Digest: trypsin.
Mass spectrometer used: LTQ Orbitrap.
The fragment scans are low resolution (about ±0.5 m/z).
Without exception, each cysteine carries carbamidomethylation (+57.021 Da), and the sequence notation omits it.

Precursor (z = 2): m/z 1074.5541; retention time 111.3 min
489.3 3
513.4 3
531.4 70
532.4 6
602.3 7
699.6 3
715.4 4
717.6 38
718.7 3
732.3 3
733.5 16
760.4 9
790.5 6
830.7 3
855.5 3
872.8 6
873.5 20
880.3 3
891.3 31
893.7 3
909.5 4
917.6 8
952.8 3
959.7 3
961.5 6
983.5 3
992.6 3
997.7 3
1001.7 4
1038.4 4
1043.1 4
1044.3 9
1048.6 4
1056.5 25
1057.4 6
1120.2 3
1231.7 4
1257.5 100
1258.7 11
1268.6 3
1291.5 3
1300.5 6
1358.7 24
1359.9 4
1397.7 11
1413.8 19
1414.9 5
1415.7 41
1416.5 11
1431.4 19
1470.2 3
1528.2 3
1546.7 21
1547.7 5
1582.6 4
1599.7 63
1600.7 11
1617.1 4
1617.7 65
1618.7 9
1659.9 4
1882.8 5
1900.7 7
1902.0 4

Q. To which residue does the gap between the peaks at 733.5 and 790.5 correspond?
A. They sit 57.0 apart, and that matches glycine (G) (residue mass 57.0).

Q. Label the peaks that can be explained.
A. {"531.4": "y5", "717.6": "y6 +W", "917.6": "y8 +SL", "1257.5": "y11 +PNE", "1358.7": "y12 +T", "1415.7": "y13 +G", "1546.7": "y14 +M", "1659.9": "y15 +I", "961.5": "y17++ +FD", "489.3": "b4", "602.3": "b5 +I", "733.5": "b6 +M", "790.5": "b7 +G", "891.3": "b8 +T", "1231.7": "b11 +PNE", "1431.4": "b13 +SL", "1617.7": "b14 +W", "1900.7": "b17 +PSV", "513.4": "y5-H2O", "1397.7": "y13-H2O", "715.4": "b6-H2O", "873.5": "b8-H2O", "1300.5": "b12-H2O", "1413.8": "b13-H2O", "1599.7": "b14-H2O", "532.4": "y5 isotope", "718.7": "y6 isotope", "1258.7": "y11 isotope", "1359.9": "y12 isotope", "1414.9": "b13-H2O isotope", "1416.5": "y13 isotope", "1547.7": "y14 isotope", "1618.7": "b14 isotope"}

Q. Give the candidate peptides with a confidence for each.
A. LIFDIMGTPNESLWPSVTK
Certainty: high

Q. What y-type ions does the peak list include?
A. y5, y6, y8, y11, y12, y13, y14, y15 and y17.

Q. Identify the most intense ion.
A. It is y11 at m/z 1257.5: the last 11 residues (PNESLWPSVTK), charge 1+.